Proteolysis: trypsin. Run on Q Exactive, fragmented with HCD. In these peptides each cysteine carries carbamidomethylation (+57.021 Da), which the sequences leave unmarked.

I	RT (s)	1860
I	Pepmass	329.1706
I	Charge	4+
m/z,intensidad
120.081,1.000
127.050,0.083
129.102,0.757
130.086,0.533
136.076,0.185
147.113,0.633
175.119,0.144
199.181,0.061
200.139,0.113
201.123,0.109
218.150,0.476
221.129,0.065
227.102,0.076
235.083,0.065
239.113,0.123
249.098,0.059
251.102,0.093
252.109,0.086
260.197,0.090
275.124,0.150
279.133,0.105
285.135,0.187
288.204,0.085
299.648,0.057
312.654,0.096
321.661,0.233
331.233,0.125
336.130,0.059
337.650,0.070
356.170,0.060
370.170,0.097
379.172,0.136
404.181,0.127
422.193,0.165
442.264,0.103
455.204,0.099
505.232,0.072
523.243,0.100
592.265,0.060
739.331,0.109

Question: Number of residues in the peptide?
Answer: A total of 11 residues.

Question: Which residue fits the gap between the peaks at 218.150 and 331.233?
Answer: A residue mass of 113.084, that of leucine or isoleucine (L/I), matches the observed gap of 113.083.

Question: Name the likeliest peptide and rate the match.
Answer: FHHTFSPEIAK (almost certain, 99%)

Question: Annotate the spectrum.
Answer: 147.113 y1; 218.150 y2; 331.233 y3; 285.135 b2; 422.193 b3; 523.243 b4; 379.172 b6²⁺; 129.102 y1-H2O; 130.086 y1-NH3; 200.139 y2-H2O; 201.123 y2-NH3; 442.264 y4-H2O; 404.181 b3-H2O; 505.232 b4-H2O; 739.331 b6-H2O; 370.170 b6-H2O²⁺; 227.102 int. PE; 239.113 int. HT; 275.124 int. HH; 120.081 Imm-F

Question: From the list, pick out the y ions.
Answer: y1, y2 and y3.

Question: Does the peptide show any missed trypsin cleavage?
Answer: Missed cleavages: none.